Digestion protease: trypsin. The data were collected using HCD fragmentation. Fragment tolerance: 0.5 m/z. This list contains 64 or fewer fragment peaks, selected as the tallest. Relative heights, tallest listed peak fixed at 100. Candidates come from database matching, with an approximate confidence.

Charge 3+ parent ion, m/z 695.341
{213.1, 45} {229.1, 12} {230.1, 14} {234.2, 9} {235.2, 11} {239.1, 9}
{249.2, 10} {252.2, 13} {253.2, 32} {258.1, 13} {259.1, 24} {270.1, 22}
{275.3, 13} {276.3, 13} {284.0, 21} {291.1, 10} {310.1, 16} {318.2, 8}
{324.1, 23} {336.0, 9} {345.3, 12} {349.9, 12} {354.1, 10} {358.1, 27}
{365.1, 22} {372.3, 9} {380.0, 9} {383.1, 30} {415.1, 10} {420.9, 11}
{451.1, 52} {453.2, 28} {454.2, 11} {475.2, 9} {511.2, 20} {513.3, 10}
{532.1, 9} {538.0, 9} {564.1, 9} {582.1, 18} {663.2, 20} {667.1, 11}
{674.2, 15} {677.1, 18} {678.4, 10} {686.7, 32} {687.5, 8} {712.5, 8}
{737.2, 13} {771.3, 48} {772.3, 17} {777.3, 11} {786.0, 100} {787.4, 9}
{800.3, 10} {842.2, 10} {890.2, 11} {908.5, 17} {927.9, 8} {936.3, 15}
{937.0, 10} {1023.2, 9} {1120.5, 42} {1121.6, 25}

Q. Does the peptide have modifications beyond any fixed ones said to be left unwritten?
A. None.

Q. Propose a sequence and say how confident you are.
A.
1) IVSTIPTHDPDHPYGYGSK, probability 99%

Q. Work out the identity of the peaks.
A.
ion	m/z
b2	213.1
y2	234.2
y3	291.1
y5	511.2
y6	674.2
y12 2+	686.7
b7	712.5
y13 2+	737.2
y7	771.3
y7 isotope	772.3
y14 2+	786.0
b14 2+	787.4
y15 2+	842.2
y8	908.5
y9	1023.2
y10	1120.5
y10 isotope	1121.6

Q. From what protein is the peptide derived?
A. Minor extracellular protease Vpr (vpr, P29141), residues 512 to 530.

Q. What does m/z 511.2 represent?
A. The ion observed at m/z 511.2 is y5. It represents the last 5 residues (GYGSK), charge 1+.

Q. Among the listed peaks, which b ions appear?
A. b2, b7 and b14.